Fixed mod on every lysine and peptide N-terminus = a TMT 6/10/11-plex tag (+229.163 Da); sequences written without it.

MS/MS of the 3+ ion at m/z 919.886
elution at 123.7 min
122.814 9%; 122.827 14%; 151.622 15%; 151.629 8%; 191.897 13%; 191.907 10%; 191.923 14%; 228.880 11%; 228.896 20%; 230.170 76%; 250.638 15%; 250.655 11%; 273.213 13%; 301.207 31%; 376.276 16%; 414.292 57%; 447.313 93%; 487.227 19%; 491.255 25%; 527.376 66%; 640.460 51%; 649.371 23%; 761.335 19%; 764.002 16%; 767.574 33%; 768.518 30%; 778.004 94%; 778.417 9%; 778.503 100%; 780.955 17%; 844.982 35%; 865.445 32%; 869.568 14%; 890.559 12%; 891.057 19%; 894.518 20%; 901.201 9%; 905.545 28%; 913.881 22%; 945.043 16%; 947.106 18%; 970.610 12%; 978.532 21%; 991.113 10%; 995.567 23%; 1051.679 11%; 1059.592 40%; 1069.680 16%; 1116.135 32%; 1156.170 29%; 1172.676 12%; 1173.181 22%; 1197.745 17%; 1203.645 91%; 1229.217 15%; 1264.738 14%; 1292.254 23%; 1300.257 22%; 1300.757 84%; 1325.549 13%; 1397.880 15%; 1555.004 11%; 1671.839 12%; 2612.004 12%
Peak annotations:
* 230.170 = tag ion
* 273.213 = a1
* 301.207 = b1
* 376.276 = y1
* 414.292 = b2
* 447.313 = y2
* 527.376 = b3
* 640.460 = b4
* 649.371 = y4
* 768.518 = b5
* 778.004 = b11^2
* 778.417 = y5
* 778.503 = b11^2 13C
* 780.955 = y10^2
* 844.982 = y12^2
* 865.445 = y6
* 869.568 = b6
* 890.559 = b13^2
* 891.057 = b13^2 13C
* 894.518 = y13^2
* 913.881 = p-H2O^3
* 945.043 = y14^2
* 947.106 = b14^2
* 970.610 = b7
* 978.532 = y7
* 995.567 = y15^2
* 1051.679 = b8-H2O
* 1059.592 = y16^2
* 1069.680 = b8
* 1116.135 = y17^2
* 1156.170 = b18^2
* 1172.676 = y18^2
* 1173.181 = y18^2 13C
* 1197.745 = b10
* 1203.645 = y9
* 1229.217 = y19^2
* 1555.004 = b11
Call: ALLLQTTVGAKPQISESDAK - 99%
Elemental formula: C114[13C]12H216N27[15N]3O37; Calculated monoisotopic mass: 2756.6256 Da; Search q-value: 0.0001; Precursor neutral mass: 2756.636 Da

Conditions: Organism: Lacticaseibacillus rhamnosus. Protease: trypsin. The experiment used HCD for fragmentation.